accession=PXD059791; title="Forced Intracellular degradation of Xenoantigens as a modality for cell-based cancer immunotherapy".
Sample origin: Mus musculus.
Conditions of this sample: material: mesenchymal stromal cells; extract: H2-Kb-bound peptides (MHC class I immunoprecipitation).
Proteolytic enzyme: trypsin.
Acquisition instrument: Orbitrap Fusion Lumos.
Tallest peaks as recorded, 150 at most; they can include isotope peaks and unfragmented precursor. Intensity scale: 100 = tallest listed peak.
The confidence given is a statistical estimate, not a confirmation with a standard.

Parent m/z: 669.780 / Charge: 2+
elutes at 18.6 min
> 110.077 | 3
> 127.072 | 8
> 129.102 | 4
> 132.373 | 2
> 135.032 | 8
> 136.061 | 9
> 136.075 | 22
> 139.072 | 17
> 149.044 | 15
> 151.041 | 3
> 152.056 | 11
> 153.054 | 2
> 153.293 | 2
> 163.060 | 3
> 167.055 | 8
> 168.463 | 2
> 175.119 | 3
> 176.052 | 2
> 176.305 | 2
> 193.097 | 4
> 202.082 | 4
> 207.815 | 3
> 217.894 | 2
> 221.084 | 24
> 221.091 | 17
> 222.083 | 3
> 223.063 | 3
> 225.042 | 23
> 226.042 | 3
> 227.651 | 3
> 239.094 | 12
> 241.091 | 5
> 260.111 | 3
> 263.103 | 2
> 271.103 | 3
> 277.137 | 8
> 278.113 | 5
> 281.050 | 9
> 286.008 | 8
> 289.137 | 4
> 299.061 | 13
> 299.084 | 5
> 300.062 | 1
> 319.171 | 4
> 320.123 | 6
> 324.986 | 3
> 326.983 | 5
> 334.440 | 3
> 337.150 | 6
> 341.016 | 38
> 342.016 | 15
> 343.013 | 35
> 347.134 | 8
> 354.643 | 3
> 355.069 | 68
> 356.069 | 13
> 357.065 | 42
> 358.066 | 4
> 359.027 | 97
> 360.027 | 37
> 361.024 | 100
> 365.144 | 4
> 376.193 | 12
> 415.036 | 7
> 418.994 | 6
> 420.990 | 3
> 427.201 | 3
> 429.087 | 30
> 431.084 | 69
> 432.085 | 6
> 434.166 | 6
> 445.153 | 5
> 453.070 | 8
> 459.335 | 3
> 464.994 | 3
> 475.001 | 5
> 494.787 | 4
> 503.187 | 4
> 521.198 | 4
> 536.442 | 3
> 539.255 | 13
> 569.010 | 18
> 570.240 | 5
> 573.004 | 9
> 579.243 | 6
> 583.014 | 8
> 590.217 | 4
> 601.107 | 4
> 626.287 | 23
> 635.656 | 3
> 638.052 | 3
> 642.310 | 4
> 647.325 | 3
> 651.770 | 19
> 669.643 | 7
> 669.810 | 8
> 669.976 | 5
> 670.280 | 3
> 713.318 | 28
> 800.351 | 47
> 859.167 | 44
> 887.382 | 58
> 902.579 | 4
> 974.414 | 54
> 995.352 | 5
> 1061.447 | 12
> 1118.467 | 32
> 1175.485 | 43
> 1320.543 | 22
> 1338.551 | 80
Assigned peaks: 175.119 y1; 319.171 y3; 376.193 y4; 539.255 y5; 626.287 y6; 713.318 y7; 800.351 y8; 887.382 y9; 974.414 y10; 1061.447 y11; 1118.467 y12; 1175.485 y13; 221.091 b2; 278.113 b3; 365.144 b4; 579.243 y13-H2O++; 347.134 b4-H2O; 434.166 b5-H2O; 521.198 b6-H2O; 193.097 a2; 337.150 a4; 1338.551 precursor; 202.082 int GGS; 136.075 imm. Y
Proposed sequence: YGGSSSSSSYGSGR, 99%
Molecular formula: C53H79N17O24; Explained intensity: 32%; Measured neutral mass: 1337.545 Da; Order not fixed by the main ion series: S12-G13